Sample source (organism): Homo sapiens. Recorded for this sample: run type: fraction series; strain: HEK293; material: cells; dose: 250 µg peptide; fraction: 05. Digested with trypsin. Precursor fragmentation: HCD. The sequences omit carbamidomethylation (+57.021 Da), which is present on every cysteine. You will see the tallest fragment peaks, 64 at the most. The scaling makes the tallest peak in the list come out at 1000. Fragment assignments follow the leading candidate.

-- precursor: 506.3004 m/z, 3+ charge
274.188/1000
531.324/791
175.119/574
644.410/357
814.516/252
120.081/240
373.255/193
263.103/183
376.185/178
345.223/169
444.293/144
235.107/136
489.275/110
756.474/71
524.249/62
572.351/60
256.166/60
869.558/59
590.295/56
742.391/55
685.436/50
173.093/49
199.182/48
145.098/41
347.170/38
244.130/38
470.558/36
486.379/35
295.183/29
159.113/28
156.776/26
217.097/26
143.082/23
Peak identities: 175.119: y_1; 274.188: y_2; 345.223: y_3; 444.293: y_4; 531.324: y_5; 644.410: y_6; 814.516: y_8; 173.093: b_2; 244.130: b_3; 590.295: b_6; 742.391: b_8-H2O; 145.098: a_2; 143.082: internal AA; 347.170: internal AFQ; 120.081: imm. F
Candidates, best first:
  TAAFQALGLLSVAVR (99%)
Molecular formula: C69H117N19O19 | Matched intensity: 73% | Observed mass: 1515.879 Da | Order not shown by the fragments: T1-A2, F4-A6, G8-L9